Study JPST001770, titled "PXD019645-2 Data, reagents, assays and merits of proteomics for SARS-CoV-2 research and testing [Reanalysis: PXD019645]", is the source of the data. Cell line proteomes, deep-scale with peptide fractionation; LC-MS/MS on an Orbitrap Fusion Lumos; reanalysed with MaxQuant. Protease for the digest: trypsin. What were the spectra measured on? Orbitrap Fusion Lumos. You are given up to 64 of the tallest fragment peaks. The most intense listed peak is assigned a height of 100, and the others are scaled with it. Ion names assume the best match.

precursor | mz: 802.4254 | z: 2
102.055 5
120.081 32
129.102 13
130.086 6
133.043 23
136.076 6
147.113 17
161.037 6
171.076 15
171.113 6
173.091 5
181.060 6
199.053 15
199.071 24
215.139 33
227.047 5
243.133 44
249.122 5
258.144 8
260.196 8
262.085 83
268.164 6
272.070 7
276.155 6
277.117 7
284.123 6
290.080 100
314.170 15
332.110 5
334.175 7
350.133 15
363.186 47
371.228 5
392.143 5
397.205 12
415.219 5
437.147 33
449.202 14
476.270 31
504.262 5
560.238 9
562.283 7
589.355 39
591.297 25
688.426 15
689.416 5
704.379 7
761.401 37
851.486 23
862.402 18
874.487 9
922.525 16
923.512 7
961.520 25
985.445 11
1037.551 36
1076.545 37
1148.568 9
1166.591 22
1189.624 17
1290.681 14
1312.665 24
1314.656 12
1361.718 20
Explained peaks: 147.113 (y1); 260.196 (y2); 504.262 (y4); 591.297 (y5); 704.379 (y6); 761.401 (y7); 874.487 (y8); 961.520 (y9); 1076.545 (y10); 1189.624 (y11); 1290.681 (y12); 1361.718 (y13); 243.133 (b2); 314.170 (b3); 415.219 (b4); 129.102 (y1-H2O); 130.086 (y1-NH3); 371.228 (y3-H2O); 397.205 (b4-H2O); 215.139 (a2); 258.144 (int SLG); 332.110 (int SDE); 102.055 (immonium E)
Potential peptides:
- IEATLDSLGISDELK (prob. 0.99)
Mods: none
Formula: C69H118N16O27
Theoretical neutral mass: 1602.8352 Da
Explained intensity: 33%
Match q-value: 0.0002
Neutral mass: 1602.836 Da
Residues whose order the peaks leave open: I1-E2, D12-E13